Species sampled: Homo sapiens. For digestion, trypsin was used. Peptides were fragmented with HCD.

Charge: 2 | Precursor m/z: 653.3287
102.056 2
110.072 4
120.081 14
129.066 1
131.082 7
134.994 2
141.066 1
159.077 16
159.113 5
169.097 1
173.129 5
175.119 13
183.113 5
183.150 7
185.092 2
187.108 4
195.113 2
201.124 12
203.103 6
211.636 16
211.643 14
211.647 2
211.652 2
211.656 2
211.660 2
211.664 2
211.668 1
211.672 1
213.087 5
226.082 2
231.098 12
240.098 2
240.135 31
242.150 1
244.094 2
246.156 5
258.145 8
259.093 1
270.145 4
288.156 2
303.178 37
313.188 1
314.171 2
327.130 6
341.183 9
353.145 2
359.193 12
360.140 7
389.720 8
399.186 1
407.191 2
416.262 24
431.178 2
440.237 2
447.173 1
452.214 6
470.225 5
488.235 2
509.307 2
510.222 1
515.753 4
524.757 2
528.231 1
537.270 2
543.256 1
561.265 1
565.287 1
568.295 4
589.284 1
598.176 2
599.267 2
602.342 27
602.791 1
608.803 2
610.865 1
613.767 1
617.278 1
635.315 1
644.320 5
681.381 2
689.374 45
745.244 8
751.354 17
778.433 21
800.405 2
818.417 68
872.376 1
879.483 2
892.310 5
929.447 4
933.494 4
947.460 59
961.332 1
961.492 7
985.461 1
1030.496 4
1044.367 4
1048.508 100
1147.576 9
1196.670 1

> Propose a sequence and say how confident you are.
1. ASVTEESWLGAR - almost certain, 99%

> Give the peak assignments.
102.056: imm(E) | 129.066: GA internal | 131.082: a2 | 141.066: b2-H2O | 159.077: b2 | 159.113: SV-CO internal | 169.097: SV-H2O internal | 173.129: VT-CO internal | 175.119: y1 | 183.113: VT-H2O internal | 187.108: SV internal | 201.124: VT internal | 203.103: TE-CO internal | 213.087: TE-H2O internal | 231.098: TE internal | 240.135: b3-H2O | 242.150: LGA internal | 246.156: y2 | 258.145: b3 | 259.093: EE internal | 270.145: SVT-H2O internal | 288.156: SVT internal | 303.178: y3 | 341.183: b4-H2O | 359.193: b4 | 360.140: TEE internal | 416.262: y4 | 447.173: TEES internal | 470.225: b5-H2O | 488.235: b5 | 515.753: y9-H2O(2+) | 524.757: y9(2+) | 565.287: y10-H2O(2+) | 589.284: a6 | 599.267: b6-H2O | 602.342: y5 | 608.803: y11-H2O(2+) | 617.278: b6 | 644.320: precursor-H2O(2+) | 689.374: y6 | 800.405: y7-H2O | 818.417: y7 | 872.376: b8-H2O | 929.447: y8-H2O | 947.460: y8 | 985.461: b9-H2O | 1030.496: y9-H2O | 1048.508: y9 | 1147.576: y10

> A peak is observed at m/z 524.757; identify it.
m/z 524.757 is y9(2+): the last 9 residues (TEESWLGAR), charge 2+.

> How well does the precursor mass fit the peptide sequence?
Calculated m/z 653.3253 implies an error of +5.2 ppm.

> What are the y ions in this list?
y1, y2, y3, y4, y5, y6, y7, y8, y9 and y10.

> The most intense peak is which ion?
Ion: y9. m/z: 1048.508. Corresponds to the last 9 residues (TEESWLGAR), charge 1+.